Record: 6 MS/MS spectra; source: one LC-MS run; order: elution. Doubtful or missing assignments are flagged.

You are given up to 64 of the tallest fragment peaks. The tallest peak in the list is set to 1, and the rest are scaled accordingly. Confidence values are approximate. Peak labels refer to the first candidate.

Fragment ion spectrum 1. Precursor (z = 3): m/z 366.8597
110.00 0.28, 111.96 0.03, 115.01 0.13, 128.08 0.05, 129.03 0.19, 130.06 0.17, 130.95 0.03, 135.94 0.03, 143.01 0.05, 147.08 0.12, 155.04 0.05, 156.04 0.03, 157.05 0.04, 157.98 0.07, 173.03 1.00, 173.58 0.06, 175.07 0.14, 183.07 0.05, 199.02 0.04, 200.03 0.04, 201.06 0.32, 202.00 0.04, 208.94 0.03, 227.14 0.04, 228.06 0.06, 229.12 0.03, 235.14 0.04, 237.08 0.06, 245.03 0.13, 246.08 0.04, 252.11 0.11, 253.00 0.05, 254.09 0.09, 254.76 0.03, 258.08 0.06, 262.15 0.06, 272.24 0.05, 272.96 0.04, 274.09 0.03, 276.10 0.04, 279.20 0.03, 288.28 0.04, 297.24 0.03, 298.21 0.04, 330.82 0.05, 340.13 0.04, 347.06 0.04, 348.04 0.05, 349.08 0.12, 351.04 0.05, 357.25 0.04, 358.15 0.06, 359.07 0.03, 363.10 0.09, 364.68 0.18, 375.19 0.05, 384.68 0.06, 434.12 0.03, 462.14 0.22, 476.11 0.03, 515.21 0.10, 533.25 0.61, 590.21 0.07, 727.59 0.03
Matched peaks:
* 147.08 = y1
* 276.10 = y2
* 363.10 = y3
* 590.21 = y5
* 364.68 = y6 2+
* 143.01 = b2
* 129.03 = y1-H2O
* 254.09 = b3-H2O
* 115.01 = a2
* 110.00 = immonium H
Candidates, best first:
1. AAEVHNLSEK picked at isotope +1 (0.90)

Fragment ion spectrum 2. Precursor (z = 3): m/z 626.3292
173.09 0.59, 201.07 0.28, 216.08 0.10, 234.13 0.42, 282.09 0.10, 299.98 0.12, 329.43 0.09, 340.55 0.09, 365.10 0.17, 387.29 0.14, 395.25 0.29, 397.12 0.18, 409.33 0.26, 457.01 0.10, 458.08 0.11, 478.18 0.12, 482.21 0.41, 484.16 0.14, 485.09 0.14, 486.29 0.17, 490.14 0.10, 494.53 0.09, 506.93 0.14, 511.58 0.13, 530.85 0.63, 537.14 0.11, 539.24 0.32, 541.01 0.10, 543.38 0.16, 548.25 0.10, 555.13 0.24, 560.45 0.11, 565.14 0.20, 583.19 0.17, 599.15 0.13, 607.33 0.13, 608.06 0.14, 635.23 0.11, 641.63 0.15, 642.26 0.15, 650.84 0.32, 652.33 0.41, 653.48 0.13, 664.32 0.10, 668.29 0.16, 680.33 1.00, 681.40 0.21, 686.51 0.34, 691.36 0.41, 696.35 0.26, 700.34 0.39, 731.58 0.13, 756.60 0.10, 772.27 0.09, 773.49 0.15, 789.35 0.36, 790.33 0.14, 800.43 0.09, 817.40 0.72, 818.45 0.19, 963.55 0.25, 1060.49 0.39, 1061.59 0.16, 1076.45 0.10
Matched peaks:
* 789.35 = y13 2+
* 397.12 = b3
* 599.15 = b5
* 686.51 = b6
* 486.29 = b8 2+
* 664.32 = b11 2+
* 282.09 = b2-H2O
* 668.29 = b6-H2O
Candidates, best first:
1. WLPAMSERVTRM(+15.99)VQR picked at isotope +1 (0.45)

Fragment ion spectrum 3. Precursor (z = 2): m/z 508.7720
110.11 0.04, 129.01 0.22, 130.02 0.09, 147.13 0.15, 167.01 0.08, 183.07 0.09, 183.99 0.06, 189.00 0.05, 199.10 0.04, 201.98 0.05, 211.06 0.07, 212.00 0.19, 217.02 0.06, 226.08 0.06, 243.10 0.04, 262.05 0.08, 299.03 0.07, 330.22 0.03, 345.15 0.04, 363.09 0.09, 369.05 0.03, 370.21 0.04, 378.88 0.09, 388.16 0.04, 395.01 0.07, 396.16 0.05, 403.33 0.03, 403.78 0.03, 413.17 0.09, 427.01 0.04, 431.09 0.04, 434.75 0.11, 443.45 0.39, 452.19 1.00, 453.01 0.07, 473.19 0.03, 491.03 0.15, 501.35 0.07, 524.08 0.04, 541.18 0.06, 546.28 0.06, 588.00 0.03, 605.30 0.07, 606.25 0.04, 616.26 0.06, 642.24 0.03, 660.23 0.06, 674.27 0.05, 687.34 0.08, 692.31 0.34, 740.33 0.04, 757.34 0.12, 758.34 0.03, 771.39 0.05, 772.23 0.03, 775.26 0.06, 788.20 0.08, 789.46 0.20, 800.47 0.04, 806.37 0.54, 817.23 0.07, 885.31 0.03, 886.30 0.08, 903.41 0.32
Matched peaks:
* 147.13 = y1
* 262.05 = y2
* 363.09 = y3
* 605.30 = y5
* 692.31 = y6
* 806.37 = y7
* 903.41 = y8
* 452.19 = y8 2+
* 211.06 = b2
* 129.01 = y1-H2O
* 345.15 = y3-H2O
* 473.19 = y4-H2O
* 674.27 = y6-H2O
* 885.31 = y8-H2O
* 443.45 = y8-H2O 2+
* 183.07 = a2
Candidates, best first:
1. IPNSNKTDK (0.99)

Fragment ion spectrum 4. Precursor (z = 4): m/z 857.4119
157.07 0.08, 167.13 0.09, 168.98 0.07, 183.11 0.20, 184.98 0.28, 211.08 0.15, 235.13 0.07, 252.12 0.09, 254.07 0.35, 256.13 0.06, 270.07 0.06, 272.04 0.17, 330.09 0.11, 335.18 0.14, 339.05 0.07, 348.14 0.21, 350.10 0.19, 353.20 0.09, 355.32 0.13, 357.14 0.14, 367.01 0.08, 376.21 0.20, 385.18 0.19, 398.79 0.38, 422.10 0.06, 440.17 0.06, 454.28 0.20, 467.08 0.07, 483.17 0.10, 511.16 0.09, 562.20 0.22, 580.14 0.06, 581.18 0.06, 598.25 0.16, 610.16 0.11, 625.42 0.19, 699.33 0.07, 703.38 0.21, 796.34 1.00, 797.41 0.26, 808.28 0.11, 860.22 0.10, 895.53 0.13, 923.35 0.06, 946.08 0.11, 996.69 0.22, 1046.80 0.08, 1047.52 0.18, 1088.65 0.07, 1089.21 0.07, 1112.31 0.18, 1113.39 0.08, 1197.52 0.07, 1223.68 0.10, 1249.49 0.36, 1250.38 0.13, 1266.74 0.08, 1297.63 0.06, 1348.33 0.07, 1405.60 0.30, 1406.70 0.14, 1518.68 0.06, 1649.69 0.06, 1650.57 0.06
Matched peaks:
* 376.21 = y3
* 562.20 = y5
* 699.33 = y6
* 350.10 = y6 2+
* 796.34 = y7
* 398.79 = y7 2+
* 1112.31 = y11
* 1249.49 = y12
* 625.42 = y12 2+
* 1405.60 = y14
* 703.38 = y14 2+
* 860.22 = y17 2+
* 996.69 = y20 2+
* 1088.65 = y22 2+
* 1266.74 = y26 2+
* 1348.33 = y27 2+
* 272.04 = b3
* 385.18 = b4
* 254.07 = b3-H2O
* 357.14 = a4
* 454.28 = a5
* 157.07 = b2-H2O or y1-H2O
* 895.53 = y18 2+ or b8
* 946.08 = y19 2+ or b19-H2O 2+
* 797.41 = y7 M+1
* 1113.39 = y11 M+1
* 1250.38 = y12 M+1
* 1406.70 = y14 M+1
Candidates, best first:
1. SSPLPSYYSPATT(-18.01)TTTASLIGVHGSGDPHADNSR (0.45)
2. SSPLPSYYSPATTT(-18.01)TTASLIGVHGSGDPHADNSR (0.15)
3. SSPLPSYYSPAT(-18.01)TTTTASLIGVHGSGDPHADNSR (0.10)
4. SSPLPS(-18.01)YYSPATTTTTASLIGVHGSGDPHADNSR (0.05)
Positional isomers that this scan does not fully resolve.

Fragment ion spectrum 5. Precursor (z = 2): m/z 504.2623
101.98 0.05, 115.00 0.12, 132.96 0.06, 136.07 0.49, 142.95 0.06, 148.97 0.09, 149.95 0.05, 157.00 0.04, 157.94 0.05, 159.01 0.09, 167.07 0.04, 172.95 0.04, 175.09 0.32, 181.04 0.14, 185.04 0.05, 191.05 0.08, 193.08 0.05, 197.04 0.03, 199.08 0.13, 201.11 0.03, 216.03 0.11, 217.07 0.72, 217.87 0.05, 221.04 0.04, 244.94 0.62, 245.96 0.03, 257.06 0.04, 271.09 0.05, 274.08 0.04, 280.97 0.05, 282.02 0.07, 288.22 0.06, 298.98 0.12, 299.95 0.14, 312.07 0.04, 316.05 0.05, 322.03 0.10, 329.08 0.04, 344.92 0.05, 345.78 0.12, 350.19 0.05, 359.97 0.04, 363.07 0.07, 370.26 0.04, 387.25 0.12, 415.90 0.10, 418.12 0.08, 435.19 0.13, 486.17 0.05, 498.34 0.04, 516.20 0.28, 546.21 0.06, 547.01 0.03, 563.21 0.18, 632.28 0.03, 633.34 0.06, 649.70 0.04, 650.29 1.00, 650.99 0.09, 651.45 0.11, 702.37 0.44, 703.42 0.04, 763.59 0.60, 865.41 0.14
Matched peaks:
* 175.09 = y1
* 288.22 = y2
* 435.19 = y3
* 563.21 = y4
* 650.29 = y5
* 763.59 = y6
* 244.94 = b2
* 157.00 = y1-H2O
* 157.94 = y1-NH3
* 271.09 = y2-NH3
* 418.12 = y3-NH3
* 546.21 = y4-NH3
* 632.28 = y5-H2O
* 633.34 = y5-NH3
* 217.07 = a2
Candidates, best first:
1. DEISQFLR (0.99)

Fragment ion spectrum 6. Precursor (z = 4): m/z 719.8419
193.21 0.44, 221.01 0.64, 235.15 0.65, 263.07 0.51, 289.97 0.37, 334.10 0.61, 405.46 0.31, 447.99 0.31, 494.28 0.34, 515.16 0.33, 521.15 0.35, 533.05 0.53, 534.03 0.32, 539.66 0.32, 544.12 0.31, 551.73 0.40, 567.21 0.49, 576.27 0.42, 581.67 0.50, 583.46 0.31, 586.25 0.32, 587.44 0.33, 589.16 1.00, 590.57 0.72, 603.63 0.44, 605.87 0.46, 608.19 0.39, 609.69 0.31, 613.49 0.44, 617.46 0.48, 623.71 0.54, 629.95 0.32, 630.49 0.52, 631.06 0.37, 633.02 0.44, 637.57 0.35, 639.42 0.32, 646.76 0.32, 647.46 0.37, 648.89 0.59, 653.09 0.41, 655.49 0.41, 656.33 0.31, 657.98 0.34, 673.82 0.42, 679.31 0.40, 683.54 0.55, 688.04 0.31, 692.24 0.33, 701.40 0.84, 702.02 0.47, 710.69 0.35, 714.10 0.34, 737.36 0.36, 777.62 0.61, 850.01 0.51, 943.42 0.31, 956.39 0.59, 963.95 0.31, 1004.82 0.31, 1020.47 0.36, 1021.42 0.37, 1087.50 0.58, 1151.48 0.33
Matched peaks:
* 630.49 = y5
* 777.62 = y6
* 1020.47 = y9
* 1151.48 = y10
* 850.01 = y15 2+
Candidates, best first:
1. IGYVSSDFGNHPLSHLMGSVFGM(+15.99)HNR picked at isotope +1 (0.90)

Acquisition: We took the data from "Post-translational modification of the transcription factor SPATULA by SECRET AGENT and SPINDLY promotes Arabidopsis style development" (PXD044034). The sample is from Arabidopsis thaliana. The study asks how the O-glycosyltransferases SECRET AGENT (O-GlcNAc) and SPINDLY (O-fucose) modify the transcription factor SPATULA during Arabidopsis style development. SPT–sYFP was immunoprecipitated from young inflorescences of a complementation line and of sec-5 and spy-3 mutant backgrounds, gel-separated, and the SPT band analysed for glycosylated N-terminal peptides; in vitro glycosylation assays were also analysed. Sample details: material: inflorescence. The proteins underwent trypsin digestion. Instrument: Orbitrap Fusion, HCD. MS2 resolution: low (0.5 m/z tolerance).